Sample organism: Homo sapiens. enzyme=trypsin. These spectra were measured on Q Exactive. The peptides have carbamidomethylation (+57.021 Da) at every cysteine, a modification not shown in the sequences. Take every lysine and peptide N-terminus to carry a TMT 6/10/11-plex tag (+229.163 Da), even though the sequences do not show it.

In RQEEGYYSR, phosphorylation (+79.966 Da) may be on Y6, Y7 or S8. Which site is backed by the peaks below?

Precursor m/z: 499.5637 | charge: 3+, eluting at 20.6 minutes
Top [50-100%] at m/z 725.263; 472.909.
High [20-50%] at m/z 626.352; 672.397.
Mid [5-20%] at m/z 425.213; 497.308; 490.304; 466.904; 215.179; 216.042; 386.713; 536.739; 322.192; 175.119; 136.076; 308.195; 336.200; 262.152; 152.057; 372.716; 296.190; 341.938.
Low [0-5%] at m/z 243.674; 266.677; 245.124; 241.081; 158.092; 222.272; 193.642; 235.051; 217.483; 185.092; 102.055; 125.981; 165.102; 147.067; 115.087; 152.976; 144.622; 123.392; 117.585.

The site is Y6: RQEEGY[+79.9663]YSR. Y6 fits y(3) at 425.213 and b(6)++ at 536.739; the alternative, Y7, fails to. The ions y(2) at 262.152, y(3) at 425.213 and b(6)++ at 536.739 fit Y6 and not S8.

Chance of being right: 95%
Assigned peaks: y(1) (175.12); y(2) (262.15); y(3) (425.21); y(5) (725.26); b(1)++ (193.64); b(3)++ (322.19); b(4)++ (386.71); b(6)++ (536.74); y(1)-NH3 (158.09); y(2)-NH3 (245.12); b(2)-NH3 (497.31); b(3)-NH3 (626.35); p-H3PO4+++ (466.90); E immonium (102.06); Y immonium (136.08); Y(ph) immonium (216.04)